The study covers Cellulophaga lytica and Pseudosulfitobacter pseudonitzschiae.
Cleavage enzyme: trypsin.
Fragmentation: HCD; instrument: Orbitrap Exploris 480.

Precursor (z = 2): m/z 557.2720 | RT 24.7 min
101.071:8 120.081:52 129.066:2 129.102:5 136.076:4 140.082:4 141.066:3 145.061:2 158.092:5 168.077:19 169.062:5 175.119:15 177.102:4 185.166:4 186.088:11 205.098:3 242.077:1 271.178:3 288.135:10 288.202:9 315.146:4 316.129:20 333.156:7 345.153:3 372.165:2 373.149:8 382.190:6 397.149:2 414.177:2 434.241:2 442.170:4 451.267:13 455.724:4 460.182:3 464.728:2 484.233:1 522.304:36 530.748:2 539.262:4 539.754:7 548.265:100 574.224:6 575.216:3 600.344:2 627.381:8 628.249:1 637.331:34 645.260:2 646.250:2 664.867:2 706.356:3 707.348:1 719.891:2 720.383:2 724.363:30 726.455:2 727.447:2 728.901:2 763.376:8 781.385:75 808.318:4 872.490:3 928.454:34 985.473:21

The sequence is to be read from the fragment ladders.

From precursor m/z 557.2720 and charge 2+, the neutral mass comes to 1112.529 Da.

y ions: C-terminus first, starting mass water plus a proton (19.018):
y1 175.119: +156.101 = R
y2 288.202: +113.083 = L/I
y3 451.267: +163.065 = Y
y4 522.304: +71.037 = A
y5 637.331: +115.027 = D
y6 724.363: +87.032 = S
y7 781.385: +57.022 = G
y8 928.454: +147.069 = F
y9 985.473: +57.019 = G
Delta (MH+ - last y): 128.06 = Q

b ladder (N-terminus first), start = proton (1.007):
b2 186.088: +185.081 = a gap that may be A + N, or G + Q (this step gives no order)
b3 333.156: +147.068 = F

Assigned peptide QGFGSDAYLR, theoretical mass 1112.525 Da. The masses do not tell L from I, so that choice is not read from the ladders.

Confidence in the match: firm, 99%
Annotated peaks:
* 101.071 = a1
* 120.081 = Imm-F
* 136.076 = Imm-Y
* 145.061 = internal-GS
* 158.092 = a2
* 168.077 = b2-H2O
* 169.062 = b2-NH3
* 175.119 = y1
* 177.102 = internal-GF-CO
* 186.088 = b2
* 205.098 = internal-GF
* 271.178 = y2-NH3
* 288.202 = y2
* 315.146 = b3-H2O
* 316.129 = b3-NH3
* 333.156 = b3
* 372.165 = b4-H2O
* 373.149 = b4-NH3
* 382.190 = y7-H2O(2+)
* 434.241 = y3-NH3
* 451.267 = y3
* 455.724 = y8-H2O(2+)
* 460.182 = b5-NH3
* 464.728 = y8(2+)
* 484.233 = y9-H2O(2+)
* 522.304 = y4
* 548.265 = precursor-H2O(2+)
* 574.224 = b6-H2O
* 637.331 = y5
* 645.260 = b7-H2O
* 646.250 = b7-NH3
* 706.356 = y6-H2O
* 724.363 = y6
* 763.376 = y7-H2O
* 781.385 = y7
* 928.454 = y8
* 985.473 = y9